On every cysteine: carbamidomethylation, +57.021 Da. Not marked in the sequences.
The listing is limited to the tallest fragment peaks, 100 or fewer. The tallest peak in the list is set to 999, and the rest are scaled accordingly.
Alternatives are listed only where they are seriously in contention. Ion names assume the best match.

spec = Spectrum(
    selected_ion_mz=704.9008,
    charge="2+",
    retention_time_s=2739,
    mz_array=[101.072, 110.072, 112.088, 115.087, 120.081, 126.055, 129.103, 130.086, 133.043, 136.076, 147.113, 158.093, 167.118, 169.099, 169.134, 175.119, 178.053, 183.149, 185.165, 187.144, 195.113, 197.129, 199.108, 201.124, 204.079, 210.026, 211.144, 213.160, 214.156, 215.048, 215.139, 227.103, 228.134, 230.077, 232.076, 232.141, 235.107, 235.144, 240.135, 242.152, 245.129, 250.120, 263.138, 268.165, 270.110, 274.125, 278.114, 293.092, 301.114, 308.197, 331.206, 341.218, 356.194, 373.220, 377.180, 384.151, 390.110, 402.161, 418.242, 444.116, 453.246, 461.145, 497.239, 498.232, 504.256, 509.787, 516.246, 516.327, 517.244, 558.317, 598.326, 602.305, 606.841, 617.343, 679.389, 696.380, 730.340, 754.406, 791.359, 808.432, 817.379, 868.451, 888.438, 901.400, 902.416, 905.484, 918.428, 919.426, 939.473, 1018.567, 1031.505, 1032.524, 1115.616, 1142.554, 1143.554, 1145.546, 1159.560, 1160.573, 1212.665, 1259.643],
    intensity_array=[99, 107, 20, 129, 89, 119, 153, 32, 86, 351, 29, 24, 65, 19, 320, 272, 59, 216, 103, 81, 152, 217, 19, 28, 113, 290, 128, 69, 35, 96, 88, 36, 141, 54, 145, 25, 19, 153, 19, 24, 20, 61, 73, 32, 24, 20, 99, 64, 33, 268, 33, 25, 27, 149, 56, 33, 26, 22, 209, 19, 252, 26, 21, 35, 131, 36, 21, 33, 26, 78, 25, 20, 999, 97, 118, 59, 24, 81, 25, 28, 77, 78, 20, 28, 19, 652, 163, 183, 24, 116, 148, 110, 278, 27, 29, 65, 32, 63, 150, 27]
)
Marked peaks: y1+ (175.119); y5+ (516.327); y6+ (679.389); y7+ (808.432); y8+ (905.484); y8++ (453.246); y9+ (1018.567); y9++ (509.787); y10+ (1115.616); y10++ (558.317); y11+ (1212.665); y11++ (606.841); b2+ (197.129); y1-NH3+ (158.093); y11-NH3++ (598.326); b4-H2O+ (373.220); a2+ (169.134); internal-PP-CO (167.118); internal-PL-CO (183.149); internal-PP (195.113); internal-PE-CO (199.108); internal-PL (211.144); internal-PE (227.103); internal-YGG (278.114); internal-PPL (308.197); imm(R-NH3) (112.088); imm(Y) (136.076)
Best hit: PVPPLPEYGGKVR
P(correct): 99%
Mods: none
Molecular formula: C66H105N17O17
Theoretical neutral mass: 1407.7874 Da
Intensity explained: 51%
Backbone bonds with an ion: 8 of 12
Source protein: ATP synthase peripheral stalk subunit b, mitochondrial (ATP5PB, P24539)
Location: 43-55
Organism: Homo sapiens

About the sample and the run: organism=Homo sapiens. Sample details: material: colon tissue; method: LC-MS/MS, Q Exactive HF. Fragmentation by HCD.